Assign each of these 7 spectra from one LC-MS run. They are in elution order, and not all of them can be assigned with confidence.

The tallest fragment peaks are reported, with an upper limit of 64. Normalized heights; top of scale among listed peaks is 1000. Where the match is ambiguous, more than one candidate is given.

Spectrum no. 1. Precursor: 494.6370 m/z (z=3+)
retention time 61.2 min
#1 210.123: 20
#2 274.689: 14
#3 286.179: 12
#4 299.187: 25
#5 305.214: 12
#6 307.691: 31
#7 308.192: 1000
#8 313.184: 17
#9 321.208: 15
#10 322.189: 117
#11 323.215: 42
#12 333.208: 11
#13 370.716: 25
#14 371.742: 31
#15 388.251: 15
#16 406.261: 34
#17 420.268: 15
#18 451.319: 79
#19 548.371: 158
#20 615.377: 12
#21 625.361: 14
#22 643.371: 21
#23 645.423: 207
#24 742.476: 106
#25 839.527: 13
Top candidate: (+304.21)-TAS(-18.01)PPPPPK(+304.21)
Confidence in the match: 0.80
Could also be: none of these [0.20]
Fragment matches:
- y3, 645.423
- y2, 548.371
- y4, 742.476
- y1, 451.319
- y3²⁺, 323.215
- b1, 406.261
- y4²⁺, 371.742
- b4, 643.371
- y5²⁺, 420.268
- y2²⁺, 274.689
- b4-H2O, 625.361
- y5, 839.527
- cleaved tag, 305.214
- a4, 615.377

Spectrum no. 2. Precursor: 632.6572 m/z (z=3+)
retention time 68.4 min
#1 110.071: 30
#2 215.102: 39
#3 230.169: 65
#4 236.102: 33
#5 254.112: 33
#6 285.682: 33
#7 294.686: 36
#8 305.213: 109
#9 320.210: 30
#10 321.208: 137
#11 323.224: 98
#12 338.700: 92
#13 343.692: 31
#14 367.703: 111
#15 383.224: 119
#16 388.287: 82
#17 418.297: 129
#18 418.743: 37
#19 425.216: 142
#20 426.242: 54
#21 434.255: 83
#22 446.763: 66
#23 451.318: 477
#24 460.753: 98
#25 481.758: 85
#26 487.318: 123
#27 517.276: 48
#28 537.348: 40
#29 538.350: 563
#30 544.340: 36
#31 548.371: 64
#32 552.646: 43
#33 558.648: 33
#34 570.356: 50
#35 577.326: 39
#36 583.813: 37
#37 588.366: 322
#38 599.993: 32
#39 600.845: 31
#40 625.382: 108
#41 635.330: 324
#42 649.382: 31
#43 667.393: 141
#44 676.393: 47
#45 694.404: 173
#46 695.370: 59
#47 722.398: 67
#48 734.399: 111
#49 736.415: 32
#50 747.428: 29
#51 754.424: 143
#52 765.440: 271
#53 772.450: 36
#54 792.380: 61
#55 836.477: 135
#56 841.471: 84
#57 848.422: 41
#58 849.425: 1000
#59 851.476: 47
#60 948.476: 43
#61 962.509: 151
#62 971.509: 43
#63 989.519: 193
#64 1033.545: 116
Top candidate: (+304.21)-ESNVDIAAS(+79.97)SSK(+304.21)
Confidence in the match: 0.98
Fragment matches:
- b5, 849.425
- y2, 538.350
- y1, 451.318
- b3, 635.330
- y5-H3PO4, 765.440
- y4-H3PO4, 694.404
- b6, 962.509
- y6-H3PO4, 836.477
- y5-H3PO4²⁺, 383.224
- b7, 1033.545
- b4, 734.399
- cleaved tag, 305.213
- y3, 625.382
- b1, 434.255
- y4, 792.380
- parent²⁺, 948.476
- int(VD), 215.102
- y6-H3PO4²⁺, 418.743
- parent-H3PO4³⁺, 599.993

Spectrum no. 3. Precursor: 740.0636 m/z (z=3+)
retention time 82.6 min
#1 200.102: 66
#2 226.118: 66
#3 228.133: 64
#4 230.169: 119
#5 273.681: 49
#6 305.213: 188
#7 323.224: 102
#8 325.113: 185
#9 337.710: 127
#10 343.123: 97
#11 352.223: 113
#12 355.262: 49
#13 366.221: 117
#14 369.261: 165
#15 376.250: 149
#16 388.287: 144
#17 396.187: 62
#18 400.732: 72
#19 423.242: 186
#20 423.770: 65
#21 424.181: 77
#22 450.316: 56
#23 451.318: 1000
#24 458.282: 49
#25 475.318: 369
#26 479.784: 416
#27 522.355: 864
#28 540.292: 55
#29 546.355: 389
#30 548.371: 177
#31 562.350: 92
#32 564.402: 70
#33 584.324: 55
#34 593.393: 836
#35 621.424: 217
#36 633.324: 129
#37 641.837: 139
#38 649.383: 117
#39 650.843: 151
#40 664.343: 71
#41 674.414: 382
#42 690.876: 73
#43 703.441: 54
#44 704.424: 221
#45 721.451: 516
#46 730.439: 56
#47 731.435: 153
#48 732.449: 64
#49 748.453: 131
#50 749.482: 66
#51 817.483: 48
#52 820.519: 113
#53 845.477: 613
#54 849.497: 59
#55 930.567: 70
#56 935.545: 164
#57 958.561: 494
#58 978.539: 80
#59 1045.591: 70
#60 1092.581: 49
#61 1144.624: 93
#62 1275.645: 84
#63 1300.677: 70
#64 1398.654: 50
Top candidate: (+304.21)-AVAQGNLSS(+79.97)ADVQAAK(+304.21)
Confidence in the match: 0.95
Fragment matches:
- y1, 451.318
- y2, 522.355
- y3, 593.393
- b6, 845.477
- y4, 721.451
- b7, 958.561
- b3, 546.355
- b4, 674.414
- b2, 475.318
- y4-NH3, 704.424
- cleaved tag, 305.213
- y6, 935.545
- b5, 731.435
- b1, 376.250
- y5, 820.519
- b8, 1045.591
- b11-H3PO4, 1300.677
- a7, 930.567
- int(AQ), 200.102
- int(NL), 228.133
- y4-H2O, 703.441
- b11, 1398.654
- a6, 817.483

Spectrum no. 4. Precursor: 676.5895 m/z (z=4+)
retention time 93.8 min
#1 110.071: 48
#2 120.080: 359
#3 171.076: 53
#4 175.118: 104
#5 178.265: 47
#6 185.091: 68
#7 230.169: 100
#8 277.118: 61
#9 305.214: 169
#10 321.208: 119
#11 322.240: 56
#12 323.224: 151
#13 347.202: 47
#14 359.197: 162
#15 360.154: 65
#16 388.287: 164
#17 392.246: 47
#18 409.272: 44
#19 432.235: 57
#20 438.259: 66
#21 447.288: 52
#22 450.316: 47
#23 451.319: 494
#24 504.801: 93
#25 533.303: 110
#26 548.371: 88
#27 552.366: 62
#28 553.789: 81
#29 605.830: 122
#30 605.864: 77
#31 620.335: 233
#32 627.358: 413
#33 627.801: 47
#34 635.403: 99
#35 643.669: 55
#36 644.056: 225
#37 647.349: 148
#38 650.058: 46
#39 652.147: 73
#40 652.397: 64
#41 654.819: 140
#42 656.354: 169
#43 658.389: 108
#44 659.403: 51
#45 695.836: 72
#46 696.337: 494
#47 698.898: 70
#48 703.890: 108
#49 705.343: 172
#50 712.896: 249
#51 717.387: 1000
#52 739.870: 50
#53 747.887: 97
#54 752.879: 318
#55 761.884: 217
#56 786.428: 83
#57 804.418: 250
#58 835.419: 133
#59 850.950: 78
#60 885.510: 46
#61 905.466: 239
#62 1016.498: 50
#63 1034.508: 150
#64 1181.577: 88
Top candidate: (+304.21)-SK(+304.21)S(+79.97)DSDTLFETSPSSVATR
Confidence in the match: 0.75
Could also be: (+304.21)-S(+79.97)K(+304.21)SDSDTLFETSPSSVATR [0.20]
The peaks do not settle the modification site.
Fragment matches for the leading candidate:
- y7, 717.387
- b7-H2O²⁺, 696.337
- F immonium, 120.080
- b8-H2O²⁺, 752.879
- y8, 804.418
- b8-H3PO4²⁺, 712.896
- y9, 905.466
- y6, 620.335
- b8²⁺, 761.884
- b7²⁺, 705.343
- b7-H3PO4²⁺, 656.354
- cleaved tag, 305.214
- y7²⁺, 359.197
- y10, 1034.508
- b6²⁺, 654.819
- b9²⁺, 835.419
- b6-H3PO4²⁺, 605.830
- y5, 533.303
- y1, 175.118
- b4-H3PO4²⁺, 504.801
- y11, 1181.577
- b9-H3PO4²⁺, 786.428
- b4²⁺, 553.789
- b10-H3PO4²⁺, 850.950
- int(SP), 185.091
- int(FE), 277.118
- b3-H3PO4²⁺, 447.288
- y10-H2O, 1016.498
- y3, 347.202
- b1, 392.246

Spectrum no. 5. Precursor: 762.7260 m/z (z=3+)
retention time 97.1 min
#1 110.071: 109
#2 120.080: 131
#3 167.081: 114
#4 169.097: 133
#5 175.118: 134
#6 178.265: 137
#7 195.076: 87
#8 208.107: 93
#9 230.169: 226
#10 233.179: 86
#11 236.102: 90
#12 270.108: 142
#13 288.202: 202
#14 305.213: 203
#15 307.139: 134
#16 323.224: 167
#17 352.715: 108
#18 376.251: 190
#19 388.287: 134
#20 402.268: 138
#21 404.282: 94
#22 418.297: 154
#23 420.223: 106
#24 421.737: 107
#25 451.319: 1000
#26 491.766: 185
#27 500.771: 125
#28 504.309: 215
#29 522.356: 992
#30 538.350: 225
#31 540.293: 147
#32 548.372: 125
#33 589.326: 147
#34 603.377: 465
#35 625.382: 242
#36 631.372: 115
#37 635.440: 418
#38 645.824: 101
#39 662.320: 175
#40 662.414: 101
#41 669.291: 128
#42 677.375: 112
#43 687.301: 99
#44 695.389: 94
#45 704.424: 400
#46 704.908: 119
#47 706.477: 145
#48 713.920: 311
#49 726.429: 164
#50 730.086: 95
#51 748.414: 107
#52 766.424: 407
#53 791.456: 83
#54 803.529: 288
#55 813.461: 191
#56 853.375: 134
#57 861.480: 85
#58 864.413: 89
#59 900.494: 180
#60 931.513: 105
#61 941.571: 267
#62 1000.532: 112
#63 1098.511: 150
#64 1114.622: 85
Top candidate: (+304.21)-AGAVTSS(+79.97)AS(+79.97)LSSPALAK(+304.21)
Confidence in the match: 0.40
Could also be: (+304.21)-AGAVTSS(+79.97)ASLSS(+79.97)PALAK(+304.21) [0.35]; (+304.21)-AGAVTSS(+79.97)ASLS(+79.97)SPALAK(+304.21) [0.15]
The peaks do not settle the modification site.
Fragment matches for the leading candidate:
- y1, 451.319
- y2, 522.356
- b4, 603.377
- y3, 635.440
- b5, 704.424
- y5, 803.529
- b3, 504.309
- cleaved tag, 305.213
- b1, 376.251
- b9-H3PO4, 1098.511
- y4, 706.477
- y5²⁺, 402.268
- b8-H3PO4, 931.513
- b6, 791.456

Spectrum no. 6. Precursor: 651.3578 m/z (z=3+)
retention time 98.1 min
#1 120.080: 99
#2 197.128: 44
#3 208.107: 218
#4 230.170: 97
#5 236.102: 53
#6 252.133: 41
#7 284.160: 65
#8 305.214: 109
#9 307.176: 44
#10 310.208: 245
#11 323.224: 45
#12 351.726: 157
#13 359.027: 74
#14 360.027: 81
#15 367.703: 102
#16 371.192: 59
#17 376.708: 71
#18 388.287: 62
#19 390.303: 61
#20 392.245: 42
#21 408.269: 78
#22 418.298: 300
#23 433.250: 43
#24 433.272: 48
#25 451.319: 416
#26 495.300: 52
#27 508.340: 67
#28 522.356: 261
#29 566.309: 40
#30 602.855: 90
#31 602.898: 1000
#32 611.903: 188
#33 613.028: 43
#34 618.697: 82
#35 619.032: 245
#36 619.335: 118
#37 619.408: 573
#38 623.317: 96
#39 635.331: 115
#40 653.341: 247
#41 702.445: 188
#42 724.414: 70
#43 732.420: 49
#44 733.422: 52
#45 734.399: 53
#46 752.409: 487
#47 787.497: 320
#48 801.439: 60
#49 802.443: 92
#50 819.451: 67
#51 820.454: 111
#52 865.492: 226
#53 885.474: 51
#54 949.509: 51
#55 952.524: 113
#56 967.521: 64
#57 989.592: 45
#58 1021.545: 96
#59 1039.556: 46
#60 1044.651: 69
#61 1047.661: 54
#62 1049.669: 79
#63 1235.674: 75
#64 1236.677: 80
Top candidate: (+304.21)-SSSSVLSSLT(+79.97)PAK(+304.21)
Confidence in the match: 0.99
Fragment matches:
- y3, 619.408
- b5, 752.409
- y1, 451.319
- y2, 522.356
- b4, 653.341
- y3²⁺, 310.208
- b6, 865.492
- y4-H3PO4, 702.445
- y4-H3PO4²⁺, 351.726
- b4-H2O, 635.331
- b7, 952.524
- cleaved tag, 305.214
- b8-H2O, 1021.545
- parent-H3PO4³⁺, 618.697
- b10-H3PO4+i, 1236.677
- y5-H3PO4²⁺, 408.269
- b10-H3PO4, 1235.674
- a5, 724.414
- b5-H2O, 734.399
- y7-H3PO4²⁺, 495.300
- b8, 1039.556
- y7-H3PO4, 989.592
- b1, 392.245
- b3, 566.309

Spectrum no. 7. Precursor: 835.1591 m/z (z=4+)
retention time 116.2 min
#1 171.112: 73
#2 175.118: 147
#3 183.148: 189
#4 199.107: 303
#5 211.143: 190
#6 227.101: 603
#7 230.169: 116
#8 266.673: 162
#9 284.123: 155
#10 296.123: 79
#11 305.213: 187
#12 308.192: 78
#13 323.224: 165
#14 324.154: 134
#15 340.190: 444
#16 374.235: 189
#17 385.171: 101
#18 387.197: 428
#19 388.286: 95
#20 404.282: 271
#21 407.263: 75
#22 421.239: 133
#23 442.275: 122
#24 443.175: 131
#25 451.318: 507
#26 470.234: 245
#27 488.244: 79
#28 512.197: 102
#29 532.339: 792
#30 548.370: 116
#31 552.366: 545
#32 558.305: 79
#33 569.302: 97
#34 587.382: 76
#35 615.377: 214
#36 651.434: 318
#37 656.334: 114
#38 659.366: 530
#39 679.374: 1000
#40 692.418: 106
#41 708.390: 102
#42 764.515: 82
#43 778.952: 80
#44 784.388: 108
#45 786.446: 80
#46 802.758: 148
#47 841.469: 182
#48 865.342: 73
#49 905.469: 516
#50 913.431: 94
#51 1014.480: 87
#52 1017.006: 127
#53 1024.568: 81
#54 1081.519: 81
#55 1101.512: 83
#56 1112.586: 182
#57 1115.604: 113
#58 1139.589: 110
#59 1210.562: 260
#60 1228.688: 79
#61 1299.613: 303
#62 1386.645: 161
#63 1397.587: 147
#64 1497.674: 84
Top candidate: (+304.21)-VQM(+15.99)PEPLLTGPEIQSPTSTEQSVT(+79.97)PDR
Confidence in the match: 0.95
Fragment matches:
- b3, 679.374
- b2, 532.339
- b5, 905.469
- y3, 387.197
- y12-H3PO4, 1299.613
- b1, 404.282
- y4-H3PO4, 470.234
- b3-CH4SO, 615.377
- cleaved tag, 305.213
- b5-CH4SO, 841.469
- y13-H3PO4, 1386.645
- int(GPE), 284.123
- y1, 175.118
- y12, 1397.587
- int(PEP), 324.154
- y6-H3PO4, 656.334
- b7, 1115.604
- y7-H3PO4, 784.388
- int(TGPE), 385.171
- y5-H3PO4, 569.302
- y8-H3PO4, 913.431
- y9-H3PO4, 1014.480
- y10-H3PO4, 1101.512
- b8, 1228.688
- y7-NH3, 865.342

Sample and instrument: TMT-labelled peptides enriched for phosphopeptides (pS/pT/pY), fractionated, analysed by LC-MS with a 180 min gradient. The sample: fraction: 1. Cleaved with trypsin. Precursor fragmentation: HCD.